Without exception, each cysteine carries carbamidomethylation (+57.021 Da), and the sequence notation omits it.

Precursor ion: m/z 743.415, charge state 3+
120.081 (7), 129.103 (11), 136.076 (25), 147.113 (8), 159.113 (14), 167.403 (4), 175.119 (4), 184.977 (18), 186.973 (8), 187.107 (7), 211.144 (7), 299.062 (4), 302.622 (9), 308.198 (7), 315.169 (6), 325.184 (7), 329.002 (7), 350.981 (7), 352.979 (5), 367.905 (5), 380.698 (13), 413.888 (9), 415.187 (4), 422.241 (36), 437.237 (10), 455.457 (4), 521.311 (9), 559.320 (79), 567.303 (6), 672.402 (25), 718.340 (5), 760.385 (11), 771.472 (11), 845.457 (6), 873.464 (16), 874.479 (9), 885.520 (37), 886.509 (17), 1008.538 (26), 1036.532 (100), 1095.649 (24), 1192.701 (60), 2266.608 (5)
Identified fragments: y1 +R 175.119 | y5 559.320 | y6 +L 672.402 | y7 +V 771.472 | y8 +N 885.520 | y10 +PI 1095.649 | y11 +P 1192.701 | b6 760.385 | b6²⁺ 380.698 | b7 +I 873.464 | b7²⁺ 437.237 | b8 +Y 1036.532 | b9²⁺ +P 567.303 | a8 1008.538 | internal-PI 211.144 | internal-PPI 308.198 | internal-PIN 325.184 | internal-PPIN 422.241 | internal-PPINV 521.311 | Imm-Y 136.076
Putative IDs:
1. [-17.0265]-QLHNRQIYPPINVLPSLSR [firm]
Mods: cyclisation to pyroglutamate on the N-terminus | Molecular formula: C101H162N30O27 | Monoisotopic mass: 2227.2226 Da | Explained intensity: 74% | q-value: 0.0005 | Neutral mass: 2227.223 Da | Order not shown by the fragments: Q1-Q6, P10-I11, P15-S18

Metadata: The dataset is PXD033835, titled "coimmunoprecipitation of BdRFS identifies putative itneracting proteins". The material is from Brachypodium distachyon. Protein cleavage by trypsin. Run on Q Exactive HF. Note that fragments of known charge are reported as if singly charged.